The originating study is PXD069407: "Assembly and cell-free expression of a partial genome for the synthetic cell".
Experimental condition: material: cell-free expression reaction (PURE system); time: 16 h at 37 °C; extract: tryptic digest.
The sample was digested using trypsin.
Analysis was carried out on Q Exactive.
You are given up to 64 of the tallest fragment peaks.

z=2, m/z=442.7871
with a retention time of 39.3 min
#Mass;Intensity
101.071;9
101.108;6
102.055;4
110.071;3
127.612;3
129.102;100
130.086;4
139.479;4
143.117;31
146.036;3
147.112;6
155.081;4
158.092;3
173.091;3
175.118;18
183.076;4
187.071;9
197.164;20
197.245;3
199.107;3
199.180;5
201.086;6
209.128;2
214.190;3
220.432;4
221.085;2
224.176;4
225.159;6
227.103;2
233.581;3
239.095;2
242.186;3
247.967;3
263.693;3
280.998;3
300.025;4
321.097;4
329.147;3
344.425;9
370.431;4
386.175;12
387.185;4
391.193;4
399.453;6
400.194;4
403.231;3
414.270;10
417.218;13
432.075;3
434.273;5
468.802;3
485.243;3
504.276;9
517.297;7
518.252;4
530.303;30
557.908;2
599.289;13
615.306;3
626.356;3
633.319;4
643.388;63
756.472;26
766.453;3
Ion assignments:
- y1 +R, 175.118
- y3 +NQ, 417.218
- y4 +L, 530.303
- y5 +L, 643.388
- y6 +L, 756.472
- b2 +KL, 242.186
- y1-NH3, 158.092
- y3-NH3, 400.194
- y5-NH3, 626.356
- b2-H2O, 224.176
- b2-NH3, 225.159
- a1, 101.108
- a2, 214.190
- p-NH3(2+), 434.273
- imm(Q), 101.071
Peptide: KLLLNQR, secure, 99%
Chemical formula: C39H73N13O10
Theoretical neutral mass: 883.5603 Da
Error: -0.8 ppm
Intensity explained: 35%
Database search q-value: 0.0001
Protein match: SsrA-binding protein (smpB, P0A834)
Residues: 89-95
Measured neutral mass: 883.560 Da
Looks chimeric with: RNDVNPEITDR, charge 3, m/z 443.56; its peaks: b3 386.175, y3 391.193, b4 485.243, y4 504.276, b5 599.289, y5 633.319